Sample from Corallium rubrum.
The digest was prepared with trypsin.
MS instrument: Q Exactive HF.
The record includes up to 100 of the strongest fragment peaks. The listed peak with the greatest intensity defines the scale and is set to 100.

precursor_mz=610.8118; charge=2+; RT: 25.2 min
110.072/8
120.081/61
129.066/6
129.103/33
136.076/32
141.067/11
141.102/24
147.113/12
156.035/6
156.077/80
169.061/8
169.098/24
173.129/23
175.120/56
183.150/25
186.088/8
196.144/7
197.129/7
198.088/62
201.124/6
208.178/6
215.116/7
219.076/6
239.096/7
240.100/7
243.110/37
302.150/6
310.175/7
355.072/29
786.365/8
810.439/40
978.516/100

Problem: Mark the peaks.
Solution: 175.120 is y1 +R, 810.439 is y6, 978.516 is y8 +PA, 129.066 is b1 +(cam)-A, 243.110 is b2 +N, 786.365 is b7, 215.116 is a2, 141.102 is int PA-28, 169.098 is int PA, 120.081 is Imm-F

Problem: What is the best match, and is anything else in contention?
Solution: (cam)-ANPAFNNFLR (85%) / none of these (15%)

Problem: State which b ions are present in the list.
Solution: b1, b2 and b7.

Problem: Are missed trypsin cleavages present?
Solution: No site was missed.